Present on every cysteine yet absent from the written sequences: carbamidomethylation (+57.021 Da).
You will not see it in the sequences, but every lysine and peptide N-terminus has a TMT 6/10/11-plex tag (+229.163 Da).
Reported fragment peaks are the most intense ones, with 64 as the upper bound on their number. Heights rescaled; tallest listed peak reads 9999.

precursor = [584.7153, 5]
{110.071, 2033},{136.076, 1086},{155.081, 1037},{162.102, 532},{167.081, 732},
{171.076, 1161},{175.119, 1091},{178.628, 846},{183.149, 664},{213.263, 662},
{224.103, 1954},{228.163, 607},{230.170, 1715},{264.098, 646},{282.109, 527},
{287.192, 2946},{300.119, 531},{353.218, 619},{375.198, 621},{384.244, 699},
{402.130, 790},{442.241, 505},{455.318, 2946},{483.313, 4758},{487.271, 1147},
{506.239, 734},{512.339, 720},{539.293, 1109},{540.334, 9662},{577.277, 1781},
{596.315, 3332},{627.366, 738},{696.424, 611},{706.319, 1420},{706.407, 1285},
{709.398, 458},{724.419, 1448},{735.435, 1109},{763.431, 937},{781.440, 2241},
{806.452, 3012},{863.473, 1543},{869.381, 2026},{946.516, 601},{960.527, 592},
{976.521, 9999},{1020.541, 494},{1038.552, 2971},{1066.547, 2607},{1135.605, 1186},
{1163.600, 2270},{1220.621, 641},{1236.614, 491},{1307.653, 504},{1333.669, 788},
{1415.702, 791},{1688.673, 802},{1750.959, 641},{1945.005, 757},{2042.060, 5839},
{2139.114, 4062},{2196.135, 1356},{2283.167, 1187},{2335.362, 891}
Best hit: GPVGPSGPPGKDGTSGHP[Oxidation]GPIGPP[Oxidation]GPR - moderate
Observed mass: 2918.540 Da
Annotation:
- 175.119: y1
- 442.241: y4
- 539.293: y5
- 596.315: y6
- 709.398: y7
- 806.452: y8
- 863.473: y9
- 976.521: y10
- 1415.702: y15
- 1945.005: y18
- 2042.060: y19
- 2139.114: y20
- 2196.135: y21
- 2283.167: y22
- 287.192: b1
- 384.244: b2
- 483.313: b3
- 540.334: b4
- 724.419: b6
- 781.440: b7
- 706.407: b6-H2O
- 763.431: b7-H2O
- 455.318: a3
- 512.339: a4
- 696.424: a6
- 155.081: internal GP
- 171.076: internal P[Oxidation]G
- 627.366: internal PGKD
- 110.071: immonium H
- 230.170: intact tag

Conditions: Material from Homo sapiens was analysed. Proteins were proteolysed with trypsin. Note that the instrument was Q Exactive HF-X. Charge deconvolution was applied to those fragments whose charge was readable.